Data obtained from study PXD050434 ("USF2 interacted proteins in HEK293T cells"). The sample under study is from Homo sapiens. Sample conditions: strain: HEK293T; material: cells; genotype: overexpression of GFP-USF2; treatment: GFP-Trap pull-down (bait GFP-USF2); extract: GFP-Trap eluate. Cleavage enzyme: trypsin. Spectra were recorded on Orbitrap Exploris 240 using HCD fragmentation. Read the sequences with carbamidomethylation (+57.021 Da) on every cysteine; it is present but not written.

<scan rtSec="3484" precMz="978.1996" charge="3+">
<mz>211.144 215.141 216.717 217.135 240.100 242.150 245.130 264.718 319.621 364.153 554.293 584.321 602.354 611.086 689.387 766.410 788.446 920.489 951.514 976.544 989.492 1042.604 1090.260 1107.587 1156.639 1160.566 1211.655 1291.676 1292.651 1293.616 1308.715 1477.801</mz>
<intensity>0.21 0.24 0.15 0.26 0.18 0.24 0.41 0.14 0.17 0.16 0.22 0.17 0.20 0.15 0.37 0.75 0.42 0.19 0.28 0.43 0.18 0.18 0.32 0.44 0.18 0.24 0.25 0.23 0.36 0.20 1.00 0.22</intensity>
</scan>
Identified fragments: y6 at 602.354, y7 at 689.387, y8 at 788.446, y9 at 951.514, y11 at 1211.655, y12 at 1308.715, b7 at 766.410, b9 at 976.544, b10 at 1107.587, b10^2 at 554.293, b13 at 1477.801, y12-NH3 at 1291.676, int. LP at 211.144, int. TL at 215.141, int. LM-CO at 217.135, int. LM at 245.130
Top hit: VSEHSLLPLMLEQFPFLYVSGPTLSK, probability 90%
Mods: none
Formula: C138H214N30O38S
Precursor error: +10.7 ppm
Bond coverage: 10 of 25
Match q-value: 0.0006
Order taken from the database: V1-L7, P8-L9, L11-Q13, F16-L17, G21-K26